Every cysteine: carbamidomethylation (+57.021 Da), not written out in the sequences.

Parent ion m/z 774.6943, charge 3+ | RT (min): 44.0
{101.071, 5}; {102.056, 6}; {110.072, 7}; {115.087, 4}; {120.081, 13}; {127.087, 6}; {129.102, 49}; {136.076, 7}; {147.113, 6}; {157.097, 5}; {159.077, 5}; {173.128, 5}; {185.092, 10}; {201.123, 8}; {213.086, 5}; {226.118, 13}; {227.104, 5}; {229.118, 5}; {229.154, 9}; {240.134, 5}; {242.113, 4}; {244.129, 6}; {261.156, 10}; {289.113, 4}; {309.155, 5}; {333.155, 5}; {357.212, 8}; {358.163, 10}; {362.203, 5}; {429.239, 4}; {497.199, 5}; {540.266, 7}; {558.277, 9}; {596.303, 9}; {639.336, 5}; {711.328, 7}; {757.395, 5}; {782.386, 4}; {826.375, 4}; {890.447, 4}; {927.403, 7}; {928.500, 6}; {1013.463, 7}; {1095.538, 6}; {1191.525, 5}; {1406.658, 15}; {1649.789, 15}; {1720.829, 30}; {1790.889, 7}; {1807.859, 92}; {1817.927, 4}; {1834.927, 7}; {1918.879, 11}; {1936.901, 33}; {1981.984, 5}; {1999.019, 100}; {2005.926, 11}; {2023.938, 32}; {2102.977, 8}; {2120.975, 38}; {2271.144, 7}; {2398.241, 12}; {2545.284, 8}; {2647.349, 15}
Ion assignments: y1 147.113 | y3 362.203 | y5 596.303 | y6 711.328 | y8 927.403 | y12 1406.658 | y14 1649.789 | y15 1720.829 | y16 1807.859 | y17 1936.901 | y18 2023.938 | y19 2120.975 | b11 1013.463 | y1-H2O 129.102 | y17-H2O 1918.879 | y18-H2O 2005.926 | y19-H2O 2102.977 | b6-H2O 497.199 | PS-CO internal 157.097 | SA internal 159.077 | VT-CO internal 173.128 | PS internal 185.092 | VT internal 201.123 | GPS internal 242.113 | immonium Q 101.071 | immonium E 102.056 | immonium F 120.081
Match: SGGPSESASRPPWVTDDSFSQK, probability 0.99
Modifications: none
Monoisotopic mass: 2321.0560 Da
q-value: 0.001
From protein: LIM domain-binding protein 3 (Ldb3, Q9JKS4)
Position in protein: 474-495

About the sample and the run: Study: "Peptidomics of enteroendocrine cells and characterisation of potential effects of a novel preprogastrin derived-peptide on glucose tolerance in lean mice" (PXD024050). Derived from Mus musculus. No protease was added before measurement. Recorded on Q Exactive.